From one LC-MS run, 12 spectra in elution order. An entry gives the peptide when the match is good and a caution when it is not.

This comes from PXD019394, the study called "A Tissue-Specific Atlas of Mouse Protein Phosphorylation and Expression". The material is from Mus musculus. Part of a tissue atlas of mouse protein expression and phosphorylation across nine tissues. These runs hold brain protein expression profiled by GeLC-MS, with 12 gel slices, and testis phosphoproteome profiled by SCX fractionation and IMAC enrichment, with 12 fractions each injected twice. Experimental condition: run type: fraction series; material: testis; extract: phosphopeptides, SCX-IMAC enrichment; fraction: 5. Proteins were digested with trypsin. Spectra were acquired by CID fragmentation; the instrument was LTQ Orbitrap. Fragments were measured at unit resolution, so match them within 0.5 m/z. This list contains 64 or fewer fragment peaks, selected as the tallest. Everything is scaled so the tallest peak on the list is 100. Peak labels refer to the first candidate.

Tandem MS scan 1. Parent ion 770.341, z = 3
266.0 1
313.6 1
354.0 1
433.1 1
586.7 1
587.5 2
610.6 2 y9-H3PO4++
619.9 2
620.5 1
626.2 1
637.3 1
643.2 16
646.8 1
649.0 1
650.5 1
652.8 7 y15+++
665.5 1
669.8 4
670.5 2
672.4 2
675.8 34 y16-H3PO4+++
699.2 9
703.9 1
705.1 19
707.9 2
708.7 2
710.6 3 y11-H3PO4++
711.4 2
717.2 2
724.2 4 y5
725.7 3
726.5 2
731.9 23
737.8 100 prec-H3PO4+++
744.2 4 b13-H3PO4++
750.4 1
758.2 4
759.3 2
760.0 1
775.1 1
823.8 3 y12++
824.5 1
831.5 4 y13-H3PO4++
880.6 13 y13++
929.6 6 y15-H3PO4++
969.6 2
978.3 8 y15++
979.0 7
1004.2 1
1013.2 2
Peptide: VSS[+79.9663]PVLETVQQRT[+79.9663]PS[+79.9663]RER, low, 55%; else VSS[+79.9663]PVLET[+79.9663]VQQRTPS[+79.9663]RER, very low, 15%; else VS[+79.9663]SPVLETVQQRT[+79.9663]PS[+79.9663]RER, very low, 10%; else VSS[+79.9663]PVLET[+79.9663]VQQRT[+79.9663]PSRER, very low, 5%; else other, very low, 15%
Same sequence; the site is what is uncertain.

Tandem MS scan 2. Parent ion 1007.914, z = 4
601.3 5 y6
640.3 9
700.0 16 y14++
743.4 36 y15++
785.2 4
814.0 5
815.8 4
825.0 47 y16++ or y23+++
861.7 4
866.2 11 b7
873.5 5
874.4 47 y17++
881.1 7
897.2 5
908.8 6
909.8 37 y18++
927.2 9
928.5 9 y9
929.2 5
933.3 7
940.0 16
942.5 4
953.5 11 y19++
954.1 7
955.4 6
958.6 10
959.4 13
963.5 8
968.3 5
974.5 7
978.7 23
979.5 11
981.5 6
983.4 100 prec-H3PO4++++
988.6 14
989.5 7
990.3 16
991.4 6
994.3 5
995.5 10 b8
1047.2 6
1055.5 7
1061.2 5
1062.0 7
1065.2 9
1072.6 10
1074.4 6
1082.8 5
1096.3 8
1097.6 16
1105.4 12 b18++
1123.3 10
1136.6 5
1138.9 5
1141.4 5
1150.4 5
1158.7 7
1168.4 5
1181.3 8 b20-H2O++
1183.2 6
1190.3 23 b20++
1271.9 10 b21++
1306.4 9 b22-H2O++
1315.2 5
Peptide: NNPES[+79.9663]DEETNTDEET[+79.9663]EQSAVYSPSANTAKQPTNAAK at M+1, very low, 25%; else NNPES[+79.9663]DEETNT[+79.9663]DEETEQSAVYSPSANTAKQPTNAAK at M+1, very low, 20%; else NNPES[+79.9663]DEET[+79.9663]NTDEETEQSAVYSPSANTAKQPTNAAK at M+1, very low, 20%; else NNPESDEET[+79.9663]NTDEET[+79.9663]EQSAVYSPSANTAKQPTNAAK at M+1, very low, 5%; else other, very low, 30%
Same sequence; the site is what is uncertain.

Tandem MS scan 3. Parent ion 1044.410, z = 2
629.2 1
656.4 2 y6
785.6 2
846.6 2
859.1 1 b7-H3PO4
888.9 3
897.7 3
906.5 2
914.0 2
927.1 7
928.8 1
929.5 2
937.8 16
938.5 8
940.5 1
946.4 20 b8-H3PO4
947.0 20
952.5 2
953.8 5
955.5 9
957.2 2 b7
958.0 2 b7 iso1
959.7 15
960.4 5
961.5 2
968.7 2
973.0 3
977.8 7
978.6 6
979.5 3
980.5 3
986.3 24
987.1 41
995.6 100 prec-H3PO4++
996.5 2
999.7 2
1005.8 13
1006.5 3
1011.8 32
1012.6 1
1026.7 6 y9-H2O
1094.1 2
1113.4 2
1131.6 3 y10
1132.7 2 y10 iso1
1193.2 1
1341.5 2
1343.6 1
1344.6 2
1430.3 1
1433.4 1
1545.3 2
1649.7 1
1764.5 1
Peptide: S[+79.9663]RSS[+79.9663]S[+79.9663]PDSKMELGTPLR, very low, 25%; else S[+79.9663]RS[+79.9663]SS[+79.9663]PDSKMELGTPLR, very low, 25%; else SRS[+79.9663]S[+79.9663]S[+79.9663]PDSKMELGTPLR, very low, 10%; else S[+79.9663]RS[+79.9663]S[+79.9663]SPDSKMELGTPLR, very low, 10%; else other, very low, 30%
Same sequence; the site is what is uncertain.

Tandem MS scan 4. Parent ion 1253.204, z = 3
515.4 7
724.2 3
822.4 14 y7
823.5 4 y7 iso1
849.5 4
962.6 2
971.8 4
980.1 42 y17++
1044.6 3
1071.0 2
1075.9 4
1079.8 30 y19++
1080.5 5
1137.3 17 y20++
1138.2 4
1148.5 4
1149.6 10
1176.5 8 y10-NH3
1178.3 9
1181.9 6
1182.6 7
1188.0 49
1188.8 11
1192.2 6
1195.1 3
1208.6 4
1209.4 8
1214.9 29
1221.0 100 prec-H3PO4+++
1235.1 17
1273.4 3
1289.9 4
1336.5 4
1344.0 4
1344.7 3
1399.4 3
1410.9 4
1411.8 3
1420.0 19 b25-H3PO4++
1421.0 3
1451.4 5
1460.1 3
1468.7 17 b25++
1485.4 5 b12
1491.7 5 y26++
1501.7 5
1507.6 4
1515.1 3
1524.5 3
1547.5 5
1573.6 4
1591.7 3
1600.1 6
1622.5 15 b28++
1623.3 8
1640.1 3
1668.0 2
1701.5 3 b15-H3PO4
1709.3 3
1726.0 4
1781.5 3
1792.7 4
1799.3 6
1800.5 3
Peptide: KS[+79.9663]PSS[+79.9663]ES[+79.9663]EAENVDAQPQSTVRPEEIPPIPENR, very low, 35%; else KS[+79.9663]PS[+79.9663]SES[+79.9663]EAENVDAQPQSTVRPEEIPPIPENR, very low, 35%; else KS[+79.9663]PS[+79.9663]S[+79.9663]ESEAENVDAQPQSTVRPEEIPPIPENR, very low, 15%; else other, very low, 15%
Same sequence; the site is what is uncertain.

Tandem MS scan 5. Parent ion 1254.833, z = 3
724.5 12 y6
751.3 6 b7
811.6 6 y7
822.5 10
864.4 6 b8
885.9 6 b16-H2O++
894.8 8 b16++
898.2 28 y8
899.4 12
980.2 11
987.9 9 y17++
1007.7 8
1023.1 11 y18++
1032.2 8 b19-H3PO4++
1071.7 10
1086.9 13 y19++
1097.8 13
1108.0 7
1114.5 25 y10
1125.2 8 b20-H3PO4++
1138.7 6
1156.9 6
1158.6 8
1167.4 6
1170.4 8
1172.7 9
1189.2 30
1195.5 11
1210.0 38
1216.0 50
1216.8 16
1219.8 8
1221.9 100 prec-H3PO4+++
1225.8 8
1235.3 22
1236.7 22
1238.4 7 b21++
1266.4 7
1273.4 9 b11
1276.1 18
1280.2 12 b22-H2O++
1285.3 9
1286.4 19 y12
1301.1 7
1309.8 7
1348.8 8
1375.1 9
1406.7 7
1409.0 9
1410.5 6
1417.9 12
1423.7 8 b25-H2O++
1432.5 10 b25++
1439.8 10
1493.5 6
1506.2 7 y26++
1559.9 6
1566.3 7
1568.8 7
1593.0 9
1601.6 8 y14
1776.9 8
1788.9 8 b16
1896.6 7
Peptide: TAAKS[+79.9663]PDLS[+79.9663]NQNSDQANEEWETASESSDFASER at M+1, low, 45%; else TAAKS[+79.9663]PDLSNQNS[+79.9663]DQANEEWETASESSDFASER at M+1, very low, 30%; else other, very low, 25%
Same sequence; the site is what is uncertain.

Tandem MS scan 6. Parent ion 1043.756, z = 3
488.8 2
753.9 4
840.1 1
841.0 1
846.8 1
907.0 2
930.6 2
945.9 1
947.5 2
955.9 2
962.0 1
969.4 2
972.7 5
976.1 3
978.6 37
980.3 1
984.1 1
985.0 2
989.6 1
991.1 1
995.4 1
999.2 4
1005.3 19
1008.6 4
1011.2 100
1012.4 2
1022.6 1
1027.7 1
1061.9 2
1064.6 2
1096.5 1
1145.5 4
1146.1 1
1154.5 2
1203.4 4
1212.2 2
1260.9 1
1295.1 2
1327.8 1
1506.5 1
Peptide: none found

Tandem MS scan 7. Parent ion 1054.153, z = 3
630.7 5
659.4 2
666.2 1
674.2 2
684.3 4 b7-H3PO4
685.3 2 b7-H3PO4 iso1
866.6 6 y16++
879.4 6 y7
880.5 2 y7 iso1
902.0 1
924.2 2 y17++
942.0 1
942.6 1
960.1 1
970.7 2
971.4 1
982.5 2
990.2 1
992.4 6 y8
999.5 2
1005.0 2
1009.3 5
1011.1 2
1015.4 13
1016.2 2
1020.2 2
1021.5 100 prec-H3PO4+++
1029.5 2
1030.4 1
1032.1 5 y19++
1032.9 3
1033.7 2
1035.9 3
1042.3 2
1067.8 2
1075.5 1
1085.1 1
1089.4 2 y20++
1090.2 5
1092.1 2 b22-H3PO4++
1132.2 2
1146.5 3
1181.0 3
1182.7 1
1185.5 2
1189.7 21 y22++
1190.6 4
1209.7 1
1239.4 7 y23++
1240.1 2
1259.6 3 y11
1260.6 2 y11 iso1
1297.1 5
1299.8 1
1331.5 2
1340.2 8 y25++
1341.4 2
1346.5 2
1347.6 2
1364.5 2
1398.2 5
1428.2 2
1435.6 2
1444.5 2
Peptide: S[+79.9663]PTDSDVSLDSEDSGLKSPGILGYNIC[+57.0215]PR at M+1, moderate, 75%; else SPT[+79.9663]DSDVSLDSEDSGLKSPGILGYNIC[+57.0215]PR at M+1, very low, 5%; else SPTDS[+79.9663]DVSLDSEDSGLKSPGILGYNIC[+57.0215]PR at M+1, very low, 5%
Same sequence; the site is what is uncertain.

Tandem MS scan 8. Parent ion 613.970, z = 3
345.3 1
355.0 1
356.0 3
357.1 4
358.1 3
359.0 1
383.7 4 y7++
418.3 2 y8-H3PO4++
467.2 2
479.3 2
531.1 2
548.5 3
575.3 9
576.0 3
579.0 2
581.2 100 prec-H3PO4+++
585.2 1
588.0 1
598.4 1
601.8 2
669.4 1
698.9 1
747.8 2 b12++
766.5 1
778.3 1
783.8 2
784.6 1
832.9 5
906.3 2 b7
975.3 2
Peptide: RLS[+79.9663]LDIQS[+79.9663]PPNIGLR at M+1, very high, 99%
Chemical formula: C73H129N23O28P2 | Calculated monoisotopic mass: 1837.8853 Da | Share of listed intensity explained: 67%

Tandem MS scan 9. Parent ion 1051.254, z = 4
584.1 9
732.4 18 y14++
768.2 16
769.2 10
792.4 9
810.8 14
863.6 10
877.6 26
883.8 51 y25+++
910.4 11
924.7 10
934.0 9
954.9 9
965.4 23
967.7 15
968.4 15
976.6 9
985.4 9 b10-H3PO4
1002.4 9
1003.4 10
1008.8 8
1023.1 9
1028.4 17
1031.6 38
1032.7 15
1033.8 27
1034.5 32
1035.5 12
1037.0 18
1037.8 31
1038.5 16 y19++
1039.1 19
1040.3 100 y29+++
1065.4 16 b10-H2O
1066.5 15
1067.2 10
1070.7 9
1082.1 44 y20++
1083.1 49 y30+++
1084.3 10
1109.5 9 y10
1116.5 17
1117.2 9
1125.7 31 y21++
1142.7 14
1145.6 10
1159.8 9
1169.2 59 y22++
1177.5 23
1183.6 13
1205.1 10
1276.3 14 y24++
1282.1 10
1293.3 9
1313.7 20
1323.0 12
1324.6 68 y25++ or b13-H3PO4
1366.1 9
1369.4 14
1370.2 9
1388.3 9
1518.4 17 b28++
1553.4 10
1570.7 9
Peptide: SSS[+79.9663]PTNSLTQPIEMPTLSSSPTEERPTVGPGQQDNPLLK at M+1, low, 45%; else SSSPTNS[+79.9663]LTQPIEMPTLSSSPTEERPTVGPGQQDNPLLK at M+1, very low, 15%; else SS[+79.9663]SPTNSLTQPIEMPTLSSSPTEERPTVGPGQQDNPLLK at M+1, very low, 10%; else S[+79.9663]SSPTNSLTQPIEMPTLSSSPTEERPTVGPGQQDNPLLK at M+1, very low, 5%; else other, very low, 25%
Same sequence; the site is what is uncertain.

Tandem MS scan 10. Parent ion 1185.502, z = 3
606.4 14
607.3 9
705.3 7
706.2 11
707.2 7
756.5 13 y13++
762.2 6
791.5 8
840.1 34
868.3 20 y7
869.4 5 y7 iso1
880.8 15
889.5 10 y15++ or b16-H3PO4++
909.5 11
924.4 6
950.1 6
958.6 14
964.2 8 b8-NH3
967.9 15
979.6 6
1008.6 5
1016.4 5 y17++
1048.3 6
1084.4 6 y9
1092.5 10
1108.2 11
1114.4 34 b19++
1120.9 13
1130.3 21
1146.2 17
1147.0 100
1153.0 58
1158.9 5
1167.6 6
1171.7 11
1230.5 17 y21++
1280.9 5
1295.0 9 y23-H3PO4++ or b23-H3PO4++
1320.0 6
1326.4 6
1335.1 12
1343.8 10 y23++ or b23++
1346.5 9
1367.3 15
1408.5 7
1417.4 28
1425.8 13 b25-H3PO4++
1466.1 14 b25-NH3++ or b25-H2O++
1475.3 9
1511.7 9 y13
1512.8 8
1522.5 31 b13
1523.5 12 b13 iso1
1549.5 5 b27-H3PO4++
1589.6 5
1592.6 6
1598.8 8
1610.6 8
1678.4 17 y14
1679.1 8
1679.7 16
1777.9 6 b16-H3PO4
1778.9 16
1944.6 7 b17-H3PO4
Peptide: ITEWSLHNLGEELS[+79.9663]SVS[+79.9663]PSENSEYVC[+57.0215]SPSR at M+1, very low, 35%; else ITEWSLHNLGEELSS[+79.9663]VS[+79.9663]PSENSEYVC[+57.0215]SPSR at M+1, very low, 35%; else ITEWSLHNLGEELS[+79.9663]S[+79.9663]VSPSENSEYVC[+57.0215]SPSR at M+1, very low, 10%; else other, very low, 20%
Same sequence; the site is what is uncertain.

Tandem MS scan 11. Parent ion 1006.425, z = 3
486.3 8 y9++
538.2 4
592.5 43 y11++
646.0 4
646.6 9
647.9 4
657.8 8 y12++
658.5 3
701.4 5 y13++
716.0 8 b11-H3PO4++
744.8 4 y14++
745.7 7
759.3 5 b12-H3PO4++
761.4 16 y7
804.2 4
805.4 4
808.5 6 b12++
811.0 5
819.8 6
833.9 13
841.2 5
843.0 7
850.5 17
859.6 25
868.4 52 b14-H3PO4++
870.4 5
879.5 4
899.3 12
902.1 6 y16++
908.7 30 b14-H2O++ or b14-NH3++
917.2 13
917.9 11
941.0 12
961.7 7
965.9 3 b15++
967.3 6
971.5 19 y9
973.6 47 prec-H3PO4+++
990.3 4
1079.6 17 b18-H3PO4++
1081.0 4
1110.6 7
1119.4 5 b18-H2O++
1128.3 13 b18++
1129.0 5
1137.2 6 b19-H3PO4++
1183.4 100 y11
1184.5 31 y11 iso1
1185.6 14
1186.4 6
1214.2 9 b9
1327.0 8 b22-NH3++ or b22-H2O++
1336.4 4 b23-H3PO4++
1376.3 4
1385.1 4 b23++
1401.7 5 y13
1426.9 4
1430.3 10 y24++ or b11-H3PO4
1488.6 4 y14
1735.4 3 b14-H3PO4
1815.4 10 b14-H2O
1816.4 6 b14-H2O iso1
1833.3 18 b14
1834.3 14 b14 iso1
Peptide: RQFDEES[+79.9663]LES[+79.9663]FSSMPDPIDPTTVTK at M+1, high, 95%
Chemical formula: C123H192N30O52P2S | Calculated monoisotopic mass: 3015.2498 Da | Share of listed intensity explained: 69%

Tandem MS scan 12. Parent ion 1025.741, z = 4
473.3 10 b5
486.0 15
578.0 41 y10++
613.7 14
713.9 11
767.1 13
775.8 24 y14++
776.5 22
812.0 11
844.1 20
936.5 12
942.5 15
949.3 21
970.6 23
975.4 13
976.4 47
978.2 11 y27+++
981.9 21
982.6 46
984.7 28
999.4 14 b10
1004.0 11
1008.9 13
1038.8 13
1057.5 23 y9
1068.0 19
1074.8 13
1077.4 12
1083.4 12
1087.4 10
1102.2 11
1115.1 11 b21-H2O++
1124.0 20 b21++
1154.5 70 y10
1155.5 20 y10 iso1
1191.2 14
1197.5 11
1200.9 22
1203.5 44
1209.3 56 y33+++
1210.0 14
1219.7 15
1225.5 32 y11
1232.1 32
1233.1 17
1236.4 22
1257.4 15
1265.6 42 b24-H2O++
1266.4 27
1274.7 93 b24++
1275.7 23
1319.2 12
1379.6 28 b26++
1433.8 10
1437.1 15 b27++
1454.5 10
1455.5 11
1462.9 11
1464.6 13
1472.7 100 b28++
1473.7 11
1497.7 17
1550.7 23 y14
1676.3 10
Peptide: GQSTVPPC[+57.0215]TAS[+79.9663]PEPVKAAEQMSTLPIDAPSPLENLEQK at M+2, moderate, 80%; else other, very low, 20%